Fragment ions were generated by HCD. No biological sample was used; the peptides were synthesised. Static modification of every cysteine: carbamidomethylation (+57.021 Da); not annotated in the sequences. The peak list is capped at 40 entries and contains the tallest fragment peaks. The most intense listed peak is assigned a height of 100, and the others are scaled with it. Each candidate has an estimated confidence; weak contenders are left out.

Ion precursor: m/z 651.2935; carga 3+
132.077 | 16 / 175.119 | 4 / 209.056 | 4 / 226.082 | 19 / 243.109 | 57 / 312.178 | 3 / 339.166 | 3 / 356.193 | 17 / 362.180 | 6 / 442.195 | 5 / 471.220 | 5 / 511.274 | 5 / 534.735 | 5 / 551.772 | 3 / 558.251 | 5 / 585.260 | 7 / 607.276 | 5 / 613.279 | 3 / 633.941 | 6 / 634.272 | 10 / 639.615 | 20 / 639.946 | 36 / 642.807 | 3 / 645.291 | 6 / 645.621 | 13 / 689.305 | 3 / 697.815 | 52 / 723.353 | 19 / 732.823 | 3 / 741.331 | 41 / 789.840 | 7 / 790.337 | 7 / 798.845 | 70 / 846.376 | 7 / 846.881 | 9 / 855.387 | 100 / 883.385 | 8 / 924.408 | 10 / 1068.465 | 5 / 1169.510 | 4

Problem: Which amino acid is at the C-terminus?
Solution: Residue: arginine (R).

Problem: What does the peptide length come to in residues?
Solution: Number of residues: 17.

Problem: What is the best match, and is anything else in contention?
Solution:
1. NQLDSPQTGQCPDQAHR, probability 99%

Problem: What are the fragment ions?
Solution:
175.119 → y1
226.082 → b2-NH3
243.109 → b2
312.178 → y2
339.166 → b3-NH3
356.193 → b3
362.180 → y6²⁺
442.195 → y7²⁺
471.220 → b4
511.274 → y4
534.735 → y9²⁺
558.251 → b5
585.260 → y10²⁺
613.279 → y16³⁺
645.291 → parent-H2O³⁺
645.621 → parent-NH3³⁺
689.305 → y12-NH3²⁺
697.815 → y12²⁺
723.353 → y6
732.823 → y13-NH3²⁺
741.331 → y13²⁺
789.840 → y14-H2O²⁺
790.337 → y14-NH3²⁺
798.845 → y14²⁺
846.376 → y15-H2O²⁺
846.881 → y15-NH3²⁺
855.387 → y15²⁺
883.385 → y7
924.408 → b9-NH3
1068.465 → y9
1169.510 → y10